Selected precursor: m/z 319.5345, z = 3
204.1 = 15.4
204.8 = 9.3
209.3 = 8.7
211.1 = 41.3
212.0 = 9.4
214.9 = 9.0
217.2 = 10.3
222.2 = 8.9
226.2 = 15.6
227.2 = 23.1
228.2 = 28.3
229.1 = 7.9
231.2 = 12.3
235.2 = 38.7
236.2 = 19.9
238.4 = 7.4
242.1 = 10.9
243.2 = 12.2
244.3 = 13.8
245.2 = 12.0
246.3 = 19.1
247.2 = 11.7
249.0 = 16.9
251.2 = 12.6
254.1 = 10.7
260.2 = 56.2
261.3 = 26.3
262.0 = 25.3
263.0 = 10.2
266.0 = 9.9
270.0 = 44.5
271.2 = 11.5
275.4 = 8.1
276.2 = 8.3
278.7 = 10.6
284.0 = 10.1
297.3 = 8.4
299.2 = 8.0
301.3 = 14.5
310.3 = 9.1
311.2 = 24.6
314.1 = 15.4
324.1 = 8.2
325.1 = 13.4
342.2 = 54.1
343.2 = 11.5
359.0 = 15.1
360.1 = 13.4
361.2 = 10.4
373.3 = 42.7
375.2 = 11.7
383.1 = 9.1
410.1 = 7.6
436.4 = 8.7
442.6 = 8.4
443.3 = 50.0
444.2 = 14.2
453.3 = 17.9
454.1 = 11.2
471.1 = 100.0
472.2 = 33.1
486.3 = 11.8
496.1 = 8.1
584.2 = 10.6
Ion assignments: 260.2 [y2] | 342.2 [b3] | 443.3 [y7^2] | 373.3 [y3] | 228.2 [b2] | 486.3 [y4] | 299.2 [y5-H2O^2]
Proposed sequence: ARNELLLK, 99%
Mods: none
Chemical formula: C42H77N13O12
Calculated monoisotopic mass: 955.5815 Da
Backbone bonds with an ion: 6 of 7
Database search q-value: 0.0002
Taxon: Bacillus subtilis
Neutral mass: 955.582 Da
Order taken from the database: L7-K8

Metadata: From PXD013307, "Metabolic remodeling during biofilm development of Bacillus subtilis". Sample: Bacillus subtilis subsp. subtilis NCIB 3610 = ATCC 6051 = DSM 10. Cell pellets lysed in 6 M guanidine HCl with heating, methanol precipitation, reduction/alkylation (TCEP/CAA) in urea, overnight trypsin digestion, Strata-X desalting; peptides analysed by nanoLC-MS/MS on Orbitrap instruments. The protease used was trypsin. The data were collected using HCD fragmentation. Fragment m/z values are accurate only to about 0.5.